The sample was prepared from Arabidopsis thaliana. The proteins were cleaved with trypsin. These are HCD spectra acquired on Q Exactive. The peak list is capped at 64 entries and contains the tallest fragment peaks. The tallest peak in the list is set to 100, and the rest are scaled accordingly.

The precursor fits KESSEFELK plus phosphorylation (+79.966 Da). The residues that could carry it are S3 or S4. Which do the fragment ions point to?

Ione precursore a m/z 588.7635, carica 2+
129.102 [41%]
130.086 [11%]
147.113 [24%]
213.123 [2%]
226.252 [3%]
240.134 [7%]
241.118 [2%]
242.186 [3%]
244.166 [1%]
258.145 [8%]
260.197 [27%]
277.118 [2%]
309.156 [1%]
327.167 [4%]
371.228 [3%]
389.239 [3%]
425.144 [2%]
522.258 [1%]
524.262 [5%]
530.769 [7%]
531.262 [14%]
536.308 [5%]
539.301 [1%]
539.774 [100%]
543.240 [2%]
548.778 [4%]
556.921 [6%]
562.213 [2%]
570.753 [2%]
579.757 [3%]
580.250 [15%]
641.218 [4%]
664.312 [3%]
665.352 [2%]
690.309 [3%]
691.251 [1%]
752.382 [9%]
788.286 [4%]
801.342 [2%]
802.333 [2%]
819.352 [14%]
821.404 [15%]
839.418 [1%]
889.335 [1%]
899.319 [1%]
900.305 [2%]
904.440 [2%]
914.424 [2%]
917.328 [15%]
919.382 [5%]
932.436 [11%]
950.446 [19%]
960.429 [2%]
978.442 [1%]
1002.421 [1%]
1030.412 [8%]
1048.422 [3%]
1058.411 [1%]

Agreement with b3 at 425.144 and y6 at 752.382 is found for S3 but not for S4. The site of modification is S3; the peptide is KES(ph)SEFELK.

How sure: 99%
Matched peaks:
| m/z | ion |
|---|---|
| 129.102 | y1-H2O |
| 130.086 | y1-NH3 |
| 147.113 | y1 |
| 240.134 | b2-H2O |
| 241.118 | b2-NH3 |
| 242.186 | y2-H2O |
| 258.145 | b2 |
| 260.197 | y2 |
| 277.118 | int. EF |
| 327.167 | b3-H3PO4 |
| 371.228 | y3-H2O |
| 389.239 | y3 |
| 425.144 | b3 |
| 536.308 | y4 |
| 539.774 | precursor-H3PO4++ |
| 543.240 | b5-H3PO4 |
| 579.757 | precursor-H2O++ |
| 580.250 | precursor-NH3++ |
| 641.218 | b5 |
| 665.352 | y5 |
| 690.309 | b6-H3PO4 |
| 752.382 | y6 |
| 788.286 | b6 |
| 819.352 | b7-H3PO4 |
| 821.404 | y7-H3PO4 |
| 889.335 | a7 |
| 899.319 | b7-H2O |
| 900.305 | b7-NH3 |
| 917.328 | b7 |
| 919.382 | y7 |
| 932.436 | b8-H3PO4 |
| 950.446 | y8-H3PO4 |
| 1002.421 | a8 |
| 1030.412 | b8 |
| 1048.422 | y8 |